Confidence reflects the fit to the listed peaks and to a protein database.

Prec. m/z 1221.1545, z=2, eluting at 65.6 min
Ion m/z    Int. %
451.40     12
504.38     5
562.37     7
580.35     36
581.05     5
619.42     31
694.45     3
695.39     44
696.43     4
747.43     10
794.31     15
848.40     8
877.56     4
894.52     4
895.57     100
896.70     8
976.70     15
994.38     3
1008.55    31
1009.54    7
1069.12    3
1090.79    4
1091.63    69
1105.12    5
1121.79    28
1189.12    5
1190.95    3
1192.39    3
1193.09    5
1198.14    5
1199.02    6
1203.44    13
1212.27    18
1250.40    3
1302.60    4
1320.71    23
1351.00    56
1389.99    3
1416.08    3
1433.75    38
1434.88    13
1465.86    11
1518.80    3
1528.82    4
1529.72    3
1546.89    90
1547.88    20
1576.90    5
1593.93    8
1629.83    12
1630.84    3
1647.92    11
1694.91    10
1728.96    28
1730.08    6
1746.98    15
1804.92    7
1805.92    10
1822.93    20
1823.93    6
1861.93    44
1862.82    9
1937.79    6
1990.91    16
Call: [TMTpro]-AQDQTQDTQLITVDEK[TMTpro] (confidence 0.99)
PTMs: a TMTpro tag on the N-terminus and a TMTpro tag on K16 | Mass error: +0.1 ppm | Intensity explained: 91% | Backbone bonds with an ion: 13 of 15 | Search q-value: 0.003 | Source protein: NADH dehydrogenase [ubiquinone] iron-sulfur protein 4, mitochondrial (NDUFS4, O43181) | Protein's organism: Homo sapiens
Fragment assignments: y(1) = 451.40, b(2) = 504.38, y(2)-H2O = 562.37, y(2) = 580.35, b(3) = 619.42, y(3) = 695.39, y(3) M+1 = 696.43, b(4) = 747.43, y(4) = 794.31, b(5) = 848.40, y(5)-H2O = 877.56, y(5) = 895.57, y(5) M+1 = 896.70, b(6) = 976.70, y(6) = 1008.55, y(6) M+1 = 1009.54, b(7) = 1091.63, y(7) = 1121.79, prec-H2O(2+) = 1212.27, b(9)-H2O = 1302.60, b(9) = 1320.71, y(9) = 1351.00, b(10) = 1433.75, b(10) M+1 = 1434.88, y(10) = 1465.86, a(11) = 1518.80, b(11)-H2O = 1528.82, b(11) = 1546.89, b(11) M+1 = 1547.88, y(11)-NH3 = 1576.90, y(11) = 1593.93, b(12)-H2O = 1629.83, b(12) = 1647.92, y(12) = 1694.91, b(13)-H2O = 1728.96, b(13) = 1746.98, y(13)-H2O = 1804.92, y(13)-NH3 = 1805.92, y(13) = 1822.93, y(13) M+1 = 1823.93, b(14) = 1861.93, b(14) M+1 = 1862.82, b(15) = 1990.91

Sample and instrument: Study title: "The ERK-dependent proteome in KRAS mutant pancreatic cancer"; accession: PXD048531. Organism of origin: Homo sapiens. Recorded for this sample: material: cultured cells; health: pancreatic ductal adenocarcinoma (KRAS mutant); extract: total peptides (global proteome); multiplexed conditions: SCH772984 1 uM vs vehicle (DMSO), 1 h and 24 h; fraction: 8. The proteins underwent trypsin digestion. Fragmentation by CID; spectra measured on Orbitrap Fusion Lumos. Fragment masses are of low resolution, good to about 0.5 m/z.